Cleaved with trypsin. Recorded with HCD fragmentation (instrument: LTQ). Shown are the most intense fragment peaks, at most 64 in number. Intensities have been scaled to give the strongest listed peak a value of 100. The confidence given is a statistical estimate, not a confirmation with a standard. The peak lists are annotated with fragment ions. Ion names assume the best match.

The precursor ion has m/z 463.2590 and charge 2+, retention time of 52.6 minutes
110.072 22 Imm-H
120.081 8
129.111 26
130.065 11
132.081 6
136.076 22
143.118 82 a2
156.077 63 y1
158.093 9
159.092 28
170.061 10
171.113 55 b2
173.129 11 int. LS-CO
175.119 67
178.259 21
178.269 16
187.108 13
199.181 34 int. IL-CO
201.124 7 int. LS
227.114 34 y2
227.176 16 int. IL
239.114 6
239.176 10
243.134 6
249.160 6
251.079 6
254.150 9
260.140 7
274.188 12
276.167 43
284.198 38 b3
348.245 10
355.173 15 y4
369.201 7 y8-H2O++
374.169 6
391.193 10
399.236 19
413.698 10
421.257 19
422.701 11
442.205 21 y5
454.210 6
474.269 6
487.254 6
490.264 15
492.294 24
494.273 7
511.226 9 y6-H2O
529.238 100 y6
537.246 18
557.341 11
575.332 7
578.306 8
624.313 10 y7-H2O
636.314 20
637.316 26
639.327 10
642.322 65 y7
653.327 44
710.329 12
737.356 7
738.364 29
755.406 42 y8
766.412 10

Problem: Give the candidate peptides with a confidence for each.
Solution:
- AVILSSGAAH - confident

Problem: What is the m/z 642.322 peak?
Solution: Ion y7 is the peak at m/z 642.322: the last 7 residues (LSSGAAH), charge 1+.

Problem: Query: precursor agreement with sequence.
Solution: Theoretical m/z = 463.2587, thus error = +0.6 ppm.